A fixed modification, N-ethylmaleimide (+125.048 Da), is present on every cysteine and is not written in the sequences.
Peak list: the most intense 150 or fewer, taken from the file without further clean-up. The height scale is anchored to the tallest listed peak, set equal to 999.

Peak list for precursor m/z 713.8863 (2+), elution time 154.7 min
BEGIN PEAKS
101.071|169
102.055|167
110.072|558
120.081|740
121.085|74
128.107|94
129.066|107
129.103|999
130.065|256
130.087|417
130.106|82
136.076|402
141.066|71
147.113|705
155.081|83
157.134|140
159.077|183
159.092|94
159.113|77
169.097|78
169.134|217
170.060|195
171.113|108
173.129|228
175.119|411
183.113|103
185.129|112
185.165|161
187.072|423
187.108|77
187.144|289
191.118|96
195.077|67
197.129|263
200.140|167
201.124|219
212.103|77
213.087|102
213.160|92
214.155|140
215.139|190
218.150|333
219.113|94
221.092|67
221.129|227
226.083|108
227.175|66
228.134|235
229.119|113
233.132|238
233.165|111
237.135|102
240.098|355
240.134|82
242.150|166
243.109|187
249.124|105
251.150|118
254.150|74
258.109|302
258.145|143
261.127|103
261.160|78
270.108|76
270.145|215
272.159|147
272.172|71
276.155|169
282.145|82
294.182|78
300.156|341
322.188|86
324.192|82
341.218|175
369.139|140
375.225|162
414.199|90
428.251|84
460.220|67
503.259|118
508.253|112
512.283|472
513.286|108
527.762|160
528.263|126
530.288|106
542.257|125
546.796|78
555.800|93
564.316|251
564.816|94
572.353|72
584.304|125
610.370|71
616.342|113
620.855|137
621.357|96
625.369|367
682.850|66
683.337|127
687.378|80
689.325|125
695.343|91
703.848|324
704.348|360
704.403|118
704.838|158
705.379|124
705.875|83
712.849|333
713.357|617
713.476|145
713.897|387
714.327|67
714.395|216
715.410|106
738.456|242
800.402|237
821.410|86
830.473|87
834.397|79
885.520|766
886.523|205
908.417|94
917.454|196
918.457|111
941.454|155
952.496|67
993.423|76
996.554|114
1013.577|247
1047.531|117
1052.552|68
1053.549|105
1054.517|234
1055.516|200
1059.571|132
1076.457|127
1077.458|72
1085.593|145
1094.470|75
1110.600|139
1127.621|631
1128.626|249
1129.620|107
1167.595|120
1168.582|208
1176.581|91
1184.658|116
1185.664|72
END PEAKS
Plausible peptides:
  DAINQFIIHVEK - high, 99%
Elemental formula: C65H103N17O19 | Monoisotopic mass: 1425.7616 Da | Explained intensity: 40% | Bond coverage: 10 of 11 | Measured neutral mass: 1425.758 Da
Assignments: 101.071 = Q immonium, 102.055 = E immonium, 110.072 = H immonium, 120.081 = F immonium, 121.085 = F immonium isotope, 129.103 = y1-H2O, 130.087 = y1-NH3, 130.106 = y1-H2O isotope, 147.113 = y1, 159.077 = a2, 187.072 = b2, 258.145 = y2-H2O, 272.159 = a3, 276.155 = y2, 282.145 = b3-H2O, 300.156 = b3, 375.225 = y3, 414.199 = b4, 503.259 = int. INQF, 512.283 = y4, 513.286 = y4 isotope, 542.257 = b5, 555.800 = y9-NH3++, 564.316 = y9++, 564.816 = y9++ isotope, 620.855 = y10++, 621.357 = y10++ isotope, 625.369 = y5, 689.325 = b6, 705.379 = parent-NH3++, 705.875 = parent-NH3++ isotope, 738.456 = y6, 885.520 = y7, 886.523 = y7 isotope, 996.554 = y8-NH3, 1013.577 = y8, 1052.552 = b9, 1110.600 = y9-NH3, 1127.621 = y9, 1128.626 = y9 isotope, 1129.620 = y9 2nd isotope

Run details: Source organism: Drosophila melanogaster. S2R+ cells depleted by dsRNA over 6 days, MG132 for 6 h before RIPA lysis; SILAC heavy/light lysates mixed 1:1, in-gel trypsin digestion, C18 StageTips; LC-MS/MS on Q Exactive Plus, MaxQuant quantification. Sample conditions: strain: S2R+; material: cells; genotype: control knockdown (lacZ dsRNA). Protease for the digest: trypsin. Setup: Q Exactive Plus, HCD.